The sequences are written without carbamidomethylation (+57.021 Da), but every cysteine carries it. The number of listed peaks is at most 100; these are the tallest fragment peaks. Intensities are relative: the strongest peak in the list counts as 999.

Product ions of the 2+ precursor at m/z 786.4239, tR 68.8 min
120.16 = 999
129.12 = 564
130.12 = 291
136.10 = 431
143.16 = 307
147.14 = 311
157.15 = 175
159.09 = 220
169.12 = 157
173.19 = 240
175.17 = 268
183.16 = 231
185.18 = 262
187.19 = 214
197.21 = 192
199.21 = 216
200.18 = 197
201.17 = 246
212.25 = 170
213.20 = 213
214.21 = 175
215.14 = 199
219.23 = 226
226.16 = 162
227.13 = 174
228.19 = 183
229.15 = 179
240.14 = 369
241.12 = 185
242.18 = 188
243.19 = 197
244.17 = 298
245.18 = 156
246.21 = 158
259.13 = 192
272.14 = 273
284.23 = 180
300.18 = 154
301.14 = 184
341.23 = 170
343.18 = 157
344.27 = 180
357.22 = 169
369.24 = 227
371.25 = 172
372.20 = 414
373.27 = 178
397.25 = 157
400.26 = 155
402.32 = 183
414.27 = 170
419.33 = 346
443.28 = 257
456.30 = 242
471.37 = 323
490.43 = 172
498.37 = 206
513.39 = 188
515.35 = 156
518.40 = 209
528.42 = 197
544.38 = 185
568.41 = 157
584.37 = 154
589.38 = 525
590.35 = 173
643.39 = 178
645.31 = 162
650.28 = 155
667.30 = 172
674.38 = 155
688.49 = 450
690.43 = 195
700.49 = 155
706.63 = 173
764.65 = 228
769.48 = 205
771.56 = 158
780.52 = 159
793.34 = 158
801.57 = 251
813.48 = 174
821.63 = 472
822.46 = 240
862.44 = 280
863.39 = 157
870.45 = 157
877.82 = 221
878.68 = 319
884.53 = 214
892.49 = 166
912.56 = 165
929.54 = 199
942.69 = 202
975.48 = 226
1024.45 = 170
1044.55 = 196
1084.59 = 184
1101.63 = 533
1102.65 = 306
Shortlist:
  [Gln->pyro-Glu]-QLFVGDQLVAVNGTK (99%)
Mass error: -1.4 ppm
Share of listed intensity explained: 32%
Bond coverage: 10 of 14
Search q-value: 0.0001
Measured neutral mass: 1570.833 Da
Order taken from the database: Q1-F3, N12-T14
Matched peaks: 147.14: y1, 419.33: y4, 518.40: y5, 589.38: y6, 688.49: y7, 801.57: y8, 929.54: y9, 1044.55: y10, 1101.63: y11, 372.20: b3, 471.37: b4, 528.42: b5, 643.39: b6, 884.53: b8, 129.12: y1-H2O, 912.56: y9-NH3, 1084.59: y11-NH3, 197.21: a2, 344.27: a3, 443.28: a4, 120.16: Imm-F, 590.35: y6+i, 1102.65: y11+i

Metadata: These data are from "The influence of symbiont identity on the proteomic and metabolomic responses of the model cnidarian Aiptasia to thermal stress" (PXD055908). The biological material was derived from Exaiptasia diaphana. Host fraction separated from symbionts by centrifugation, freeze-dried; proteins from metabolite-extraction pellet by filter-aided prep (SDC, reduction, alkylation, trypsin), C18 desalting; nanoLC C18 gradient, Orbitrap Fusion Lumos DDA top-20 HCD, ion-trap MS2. Sample details: material: host tissue fraction (symbionts removed). Enzymatic digestion was performed using trypsin. Mass spectrometer Orbitrap Fusion Lumos, fragmentation HCD. Fragment masses are of low resolution, good to about 0.5 m/z.